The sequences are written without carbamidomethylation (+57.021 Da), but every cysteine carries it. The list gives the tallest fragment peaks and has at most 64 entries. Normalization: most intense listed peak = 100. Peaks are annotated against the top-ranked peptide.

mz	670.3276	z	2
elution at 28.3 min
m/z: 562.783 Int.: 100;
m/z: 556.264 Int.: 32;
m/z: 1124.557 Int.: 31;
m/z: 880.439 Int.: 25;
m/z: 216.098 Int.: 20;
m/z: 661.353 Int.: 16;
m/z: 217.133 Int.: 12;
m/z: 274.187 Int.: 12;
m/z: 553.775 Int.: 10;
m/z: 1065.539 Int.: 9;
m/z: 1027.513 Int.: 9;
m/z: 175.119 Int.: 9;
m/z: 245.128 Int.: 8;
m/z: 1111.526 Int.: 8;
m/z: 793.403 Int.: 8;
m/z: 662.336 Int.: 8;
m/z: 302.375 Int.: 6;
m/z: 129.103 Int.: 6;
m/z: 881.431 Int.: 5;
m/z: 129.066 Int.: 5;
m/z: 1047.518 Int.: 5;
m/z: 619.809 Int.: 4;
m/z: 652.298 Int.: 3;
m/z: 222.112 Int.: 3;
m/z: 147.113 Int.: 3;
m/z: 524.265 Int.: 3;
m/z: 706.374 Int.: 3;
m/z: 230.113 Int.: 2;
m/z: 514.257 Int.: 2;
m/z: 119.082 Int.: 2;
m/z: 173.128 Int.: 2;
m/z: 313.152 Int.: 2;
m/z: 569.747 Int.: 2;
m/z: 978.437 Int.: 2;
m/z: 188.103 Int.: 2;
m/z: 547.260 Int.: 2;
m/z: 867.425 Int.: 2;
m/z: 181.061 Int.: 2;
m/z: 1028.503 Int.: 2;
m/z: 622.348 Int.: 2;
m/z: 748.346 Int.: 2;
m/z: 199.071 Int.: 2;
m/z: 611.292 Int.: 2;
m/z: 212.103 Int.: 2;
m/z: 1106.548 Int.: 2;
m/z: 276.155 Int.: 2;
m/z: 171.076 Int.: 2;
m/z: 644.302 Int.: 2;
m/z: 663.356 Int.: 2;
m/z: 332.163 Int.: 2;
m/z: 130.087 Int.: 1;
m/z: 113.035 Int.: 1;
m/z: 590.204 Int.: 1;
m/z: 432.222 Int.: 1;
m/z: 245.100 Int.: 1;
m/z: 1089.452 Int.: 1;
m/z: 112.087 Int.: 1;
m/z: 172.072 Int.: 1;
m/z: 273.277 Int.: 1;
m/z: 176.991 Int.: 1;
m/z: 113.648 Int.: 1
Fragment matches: y10 2+ (562.783), y10 (1124.557), y8 (880.439), b2 (216.098), int PF-CO (217.133), y10-H2O 2+ (553.775), y9 (1027.513), int PF (245.128), y7 (793.403), y1-H2O (129.103), y11 2+ (619.809), y1 (147.113), y6 (706.374), y9 2+ (514.257), b3 (313.152), a2 (188.103), b2-NH3 (199.071), y11-NH3 2+ (611.292), int NP (212.103), y10-H2O (1106.548), y2 (276.155), int PFS (332.163), y1-NH3 (130.087)
Top candidate: TNPFSSSTNKEK
Match probability: 0.99
PTMs: none
Calculated mass: 1338.6416 Da
Precursor error: -0.7 ppm
Explained intensity: 61%
Bond coverage: 8 of 11
Protein: Protein SDA1 homolog (SDAD1, Q9NVU7)
Position in protein: 634-645
Observed mass: 1338.641 Da
Residues the ladder does not order: S7-K10

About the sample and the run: Sample species: Homo sapiens. Sample conditions: material: cultured breast cancer cells. The sample was digested using trypsin. The fragmentation method was HCD.